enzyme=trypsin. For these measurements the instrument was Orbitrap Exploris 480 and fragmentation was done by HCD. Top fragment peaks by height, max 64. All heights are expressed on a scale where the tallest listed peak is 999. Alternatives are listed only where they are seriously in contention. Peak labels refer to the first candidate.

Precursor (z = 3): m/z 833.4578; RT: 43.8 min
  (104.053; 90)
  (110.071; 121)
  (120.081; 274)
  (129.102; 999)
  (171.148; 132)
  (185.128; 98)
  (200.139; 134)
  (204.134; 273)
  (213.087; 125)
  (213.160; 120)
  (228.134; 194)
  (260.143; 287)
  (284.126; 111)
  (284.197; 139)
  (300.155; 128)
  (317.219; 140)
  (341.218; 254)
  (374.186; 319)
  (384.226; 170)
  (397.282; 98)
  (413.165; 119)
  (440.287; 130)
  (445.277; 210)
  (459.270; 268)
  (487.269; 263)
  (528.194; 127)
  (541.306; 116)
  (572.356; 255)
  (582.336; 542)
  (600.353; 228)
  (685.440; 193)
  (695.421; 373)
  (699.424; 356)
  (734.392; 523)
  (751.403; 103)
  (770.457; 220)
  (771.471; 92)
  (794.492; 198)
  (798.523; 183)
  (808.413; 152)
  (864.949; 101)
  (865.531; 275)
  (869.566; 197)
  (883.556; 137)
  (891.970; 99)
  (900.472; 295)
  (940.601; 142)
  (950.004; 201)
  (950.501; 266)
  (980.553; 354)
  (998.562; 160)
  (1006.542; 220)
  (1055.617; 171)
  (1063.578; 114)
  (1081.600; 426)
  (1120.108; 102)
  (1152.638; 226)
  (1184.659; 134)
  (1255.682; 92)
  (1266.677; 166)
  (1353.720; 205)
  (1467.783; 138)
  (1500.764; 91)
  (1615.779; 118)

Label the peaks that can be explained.
mz,ion
204.134,y2 +GK
317.219,y3 +I
445.277,y4 +Q
582.336,y5 +H
695.421,y6 +I
794.492,y7 +V
865.531,y8 +A
980.553,y9 +D
1081.600,y10 +T
541.306,y10²⁺
1152.638,y11 +A
1266.677,y12 +N
1353.720,y13 +S
1500.764,y14 +F
808.413,y15²⁺ +D
864.949,y16²⁺ +I
900.472,y17²⁺ +A
950.004,y18²⁺ +V
1006.542,y19²⁺ +L
1120.108,y21²⁺ +NI
260.143,b2 +MK
374.186,b3 +N
487.269,b4 +I
600.353,b5 +L
699.424,b6 +V
770.457,b7 +A
883.556,b8 +I
998.562,b9 +D
129.102,y1-H2O
1063.578,y10-H2O
950.501,b18-NH3²⁺
572.356,a5
185.128,AI internal
200.139,NI-CO internal
213.160,LV internal
228.134,NI internal
284.197,LVA internal
300.155,AID internal
341.218,NIL internal
397.282,ILVA internal
440.287,NILV internal
104.053,imm(M)
110.071,imm(H)
120.081,imm(F)

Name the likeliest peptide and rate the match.
MKNILVAIDFSNATDAVIHQIGK
P(correct): 99%
Likely interfering peptide: VVPDAEDAALLLANVR, charge 2, m/z 833.46; its peaks: y4 459.270, y6 685.440, y7 798.523, y9 940.601, y10 1055.617, y11 1184.659, y14 1467.783